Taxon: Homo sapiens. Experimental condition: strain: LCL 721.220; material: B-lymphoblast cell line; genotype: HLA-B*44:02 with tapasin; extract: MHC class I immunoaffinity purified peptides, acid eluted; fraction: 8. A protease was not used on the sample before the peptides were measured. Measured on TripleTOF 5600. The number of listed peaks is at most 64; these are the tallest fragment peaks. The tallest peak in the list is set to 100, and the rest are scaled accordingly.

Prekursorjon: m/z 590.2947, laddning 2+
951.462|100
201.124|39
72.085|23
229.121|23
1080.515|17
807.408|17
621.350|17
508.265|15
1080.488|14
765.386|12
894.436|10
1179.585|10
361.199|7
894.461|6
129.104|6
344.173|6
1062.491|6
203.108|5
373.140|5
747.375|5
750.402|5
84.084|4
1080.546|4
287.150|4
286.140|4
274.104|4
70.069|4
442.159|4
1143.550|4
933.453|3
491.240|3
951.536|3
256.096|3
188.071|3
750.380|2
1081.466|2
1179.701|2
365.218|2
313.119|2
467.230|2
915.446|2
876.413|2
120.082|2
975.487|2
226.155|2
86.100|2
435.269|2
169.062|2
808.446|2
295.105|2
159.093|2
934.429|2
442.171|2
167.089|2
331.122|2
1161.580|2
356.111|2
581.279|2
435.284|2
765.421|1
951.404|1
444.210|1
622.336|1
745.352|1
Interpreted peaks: y2 +RW (361.199), y3 +F (508.265), y4 +L (621.350), y5 +E (750.402), y6 +G (807.408), y7 +S (894.436), y8 +G (951.462), y9 +E (1080.515), b2 +VE (229.121), b3 +G (286.140), b9 (975.487), y2-NH3 (344.173), y3-NH3 (491.240), y8-H2O (933.453), y8-NH3 (934.429), y8-H2O²⁺ (467.230), y9-H2O (1062.491), a2 (201.124), parent-H2O²⁺ (581.279), parent (1179.585), int. EGS (274.104), int. EGSG (331.122), Imm-F (120.082), Imm-W (159.093)
Shortlist: {"VEGSGELFRW": "very strong, 99%"}
Formula: C54H78N14O16; Precursor mass error: +2.4 ppm; Cleavages seen: 9 of 9; From protein: B-lymphocyte antigen CD19 (CD19, P15391); Residues: 115-124; Organism: Homo sapiens; Precursor neutral mass: 1178.575 Da; Order not fixed by the main ion series: none